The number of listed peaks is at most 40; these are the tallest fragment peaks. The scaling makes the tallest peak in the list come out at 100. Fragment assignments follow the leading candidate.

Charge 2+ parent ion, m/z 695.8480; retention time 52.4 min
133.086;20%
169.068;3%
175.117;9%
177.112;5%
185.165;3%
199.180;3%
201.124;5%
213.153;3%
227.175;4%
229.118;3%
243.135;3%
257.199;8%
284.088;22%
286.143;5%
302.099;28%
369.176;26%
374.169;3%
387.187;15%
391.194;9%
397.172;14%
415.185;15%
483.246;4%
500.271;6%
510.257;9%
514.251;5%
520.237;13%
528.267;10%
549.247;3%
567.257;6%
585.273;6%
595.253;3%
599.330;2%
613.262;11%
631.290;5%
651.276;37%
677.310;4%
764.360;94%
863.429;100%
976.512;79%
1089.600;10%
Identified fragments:
* 175.117 = y1+ +R
* 391.194 = y3+ +SE
* 520.237 = y4+ +E
* 651.276 = y5+ +M
* 764.360 = y6+ +L
* 863.429 = y7+ +V
* 976.512 = y8+ +L
* 1089.600 = y9+ +I
* 302.099 = b3+ +EGD
* 415.185 = b4+ +I
* 528.267 = b5+ +L
* 374.169 = y3-NH3+
* 284.088 = b3-H2O+
* 397.172 = b4-H2O+
* 510.257 = b5-H2O+
* 387.187 = a4+
* 500.271 = a5+
* 199.180 = internal-IL-CO
* 201.124 = internal-DI-CO
* 227.175 = internal-IL
* 229.118 = internal-DI
Candidate sequences:
#1 EGDILVLMESER - 99%
Mods: none | Calculated mass: 1389.6810 Da | Precursor error: +0.3 ppm | Bond coverage: 8 of 11 | Order not shown by the fragments: E1-D3, S10-E11

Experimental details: Proteolysis was carried out with trypsin.